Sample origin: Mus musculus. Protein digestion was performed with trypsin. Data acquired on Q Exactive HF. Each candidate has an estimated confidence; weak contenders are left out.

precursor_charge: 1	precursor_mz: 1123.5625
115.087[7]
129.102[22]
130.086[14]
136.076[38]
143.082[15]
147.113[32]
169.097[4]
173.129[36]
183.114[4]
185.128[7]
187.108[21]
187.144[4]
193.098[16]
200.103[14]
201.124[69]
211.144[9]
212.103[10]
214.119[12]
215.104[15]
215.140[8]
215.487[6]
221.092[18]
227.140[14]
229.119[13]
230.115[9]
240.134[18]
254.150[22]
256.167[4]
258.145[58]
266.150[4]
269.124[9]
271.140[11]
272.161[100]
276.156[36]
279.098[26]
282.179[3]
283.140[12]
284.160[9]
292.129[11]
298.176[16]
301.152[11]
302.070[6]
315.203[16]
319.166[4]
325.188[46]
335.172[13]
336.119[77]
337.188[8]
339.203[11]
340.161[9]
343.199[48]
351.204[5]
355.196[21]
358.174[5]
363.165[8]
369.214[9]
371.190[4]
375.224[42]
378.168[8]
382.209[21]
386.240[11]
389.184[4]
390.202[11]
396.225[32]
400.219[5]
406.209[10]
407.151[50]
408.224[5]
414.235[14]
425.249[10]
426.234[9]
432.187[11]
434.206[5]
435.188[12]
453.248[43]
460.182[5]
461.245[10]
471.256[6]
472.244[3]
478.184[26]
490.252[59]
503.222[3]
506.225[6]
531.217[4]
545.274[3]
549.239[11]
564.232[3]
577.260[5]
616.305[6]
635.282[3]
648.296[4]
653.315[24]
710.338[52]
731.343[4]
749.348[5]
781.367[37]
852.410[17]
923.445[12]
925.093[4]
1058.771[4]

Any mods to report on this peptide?
No, none to report.

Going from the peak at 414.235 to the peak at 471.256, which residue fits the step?
Subtraction gives 57.021, which matches the residue mass of glycine (G) (57.021).

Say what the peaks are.
ion	m/z
b3	272.161
internal GYD	336.119
b2	201.124
y4	490.252
y2-H2O	258.145
y6	710.338
b4	343.199
b6-H2O	453.248
y3	375.224
immonium Y	136.076
y7	781.367
a2	173.129
y2	276.156
b5-H2O	396.225
y1	147.113
internal YD	279.098
y5	653.315
y1-H2O	129.102
internal DV-CO	187.108
internal GY	221.092
y8	852.410
internal GY-CO	193.098
a4	315.203
internal DV	215.104
internal AA	143.082
b5	414.235
internal AAG	200.103
internal VE	229.119
internal GYDV	435.188
y9	923.445
internal AAA	214.119
a5	386.240
internal AGY	292.129
internal AAAG	271.140
internal YDV	378.168
internal AAGY	363.165
internal AA-CO	115.087
internal LA	185.128
b7-H2O	616.305
b6	471.256
b8	749.348
b8-H2O	731.343
internal LAA	256.167

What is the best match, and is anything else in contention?
SLAAAGYDVEK, 99%

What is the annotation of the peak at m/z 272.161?
mz=272.161; ion=b3; description=the first 3 residues (SLA), charge 1+